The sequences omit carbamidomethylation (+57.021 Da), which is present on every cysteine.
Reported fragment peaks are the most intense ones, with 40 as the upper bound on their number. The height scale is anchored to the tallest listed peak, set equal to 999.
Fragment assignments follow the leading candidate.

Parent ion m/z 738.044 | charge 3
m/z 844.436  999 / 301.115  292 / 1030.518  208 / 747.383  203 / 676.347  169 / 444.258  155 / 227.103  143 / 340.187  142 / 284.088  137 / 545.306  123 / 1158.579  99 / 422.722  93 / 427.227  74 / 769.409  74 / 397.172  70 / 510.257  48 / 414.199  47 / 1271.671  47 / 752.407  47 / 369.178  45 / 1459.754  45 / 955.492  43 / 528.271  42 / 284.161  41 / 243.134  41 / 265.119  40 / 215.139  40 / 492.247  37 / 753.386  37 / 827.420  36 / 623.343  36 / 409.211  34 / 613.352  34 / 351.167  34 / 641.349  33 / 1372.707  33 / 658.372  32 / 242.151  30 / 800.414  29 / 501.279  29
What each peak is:
| m/z | ion |
|---|---|
| 215.14 | int TL |
| 227.10 | int PE |
| 242.15 | int LQ |
| 243.13 | int EL |
| 284.09 | b3-NH3 |
| 301.12 | b3 |
| 340.19 | int ELP |
| 397.17 | b4-NH3 |
| 414.20 | b4 |
| 422.72 | y8^2 |
| 427.23 | y4-NH3 |
| 444.26 | y4 |
| 528.27 | int PELST |
| 545.31 | y5 |
| 641.35 | int PELSTL |
| 676.35 | y6 |
| 747.38 | y7 |
| 753.39 | b7 |
| 844.44 | y8 |
| 1030.52 | y9 |
| 1158.58 | y10 |
| 1271.67 | y11 |
| 1372.71 | y12 |
Call: GNELPELSTLQWPAMTPTAR (confident)
Intensity explained: 83% | Bonds covered: 12 of 19 | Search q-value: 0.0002

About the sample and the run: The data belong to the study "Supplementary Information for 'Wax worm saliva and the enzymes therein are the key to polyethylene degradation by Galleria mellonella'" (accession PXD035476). Source organism: Galleria mellonella. Conditions of this sample: material: saliva; time: larva; medium: beeswax. The digest was prepared with trypsin. The measurements were made on Q Exactive HF.